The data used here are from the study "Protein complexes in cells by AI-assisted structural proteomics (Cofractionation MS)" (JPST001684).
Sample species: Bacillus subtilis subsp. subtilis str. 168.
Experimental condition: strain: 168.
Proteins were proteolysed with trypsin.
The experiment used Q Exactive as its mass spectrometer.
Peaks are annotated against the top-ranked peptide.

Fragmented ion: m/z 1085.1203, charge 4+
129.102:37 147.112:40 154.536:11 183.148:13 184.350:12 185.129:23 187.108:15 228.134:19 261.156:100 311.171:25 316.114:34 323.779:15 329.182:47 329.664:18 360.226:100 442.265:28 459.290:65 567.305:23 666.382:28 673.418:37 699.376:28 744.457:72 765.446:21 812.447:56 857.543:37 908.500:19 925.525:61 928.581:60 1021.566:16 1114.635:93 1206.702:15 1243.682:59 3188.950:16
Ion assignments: 147.112 (y1 +K) | 261.156 (y2 +N) | 360.226 (y3 +V) | 459.290 (y4 +V) | 673.418 (y6 +TL) | 744.457 (y7 +A) | 857.543 (y8 +L) | 928.581 (y9 +A) | 1114.635 (y11 +GE) | 1243.682 (y12 +E) | 329.182 (b3 +ITN) | 442.265 (b4 +I) | 812.447 (b7 +QEI) | 925.525 (b8 +L) | 129.102 (y1-H2O) | 311.171 (b3-H2O) | 908.500 (b8-NH3) | 185.129 (int. IA) | 228.134 (int. NI) | 316.114 (int. AED) | 567.305 (int. PVLEQ) | 666.382 (int. PVLEQV)
Likeliest peptide: ITNIQEILPVLEQVVQQGKPLLLIAEDVEGEALATLVVNK [fairly confident, 90%]
Modifications: none; Chemical formula: C196H334N48O61; Calculated monoisotopic mass: 4336.4509 Da; Error: +0.3 ppm; Share of listed intensity explained: 86%; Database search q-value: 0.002; Residues whose order the peaks leave open: I1-N3, Q5-I7, P9-V28, G30-E31, T35-L36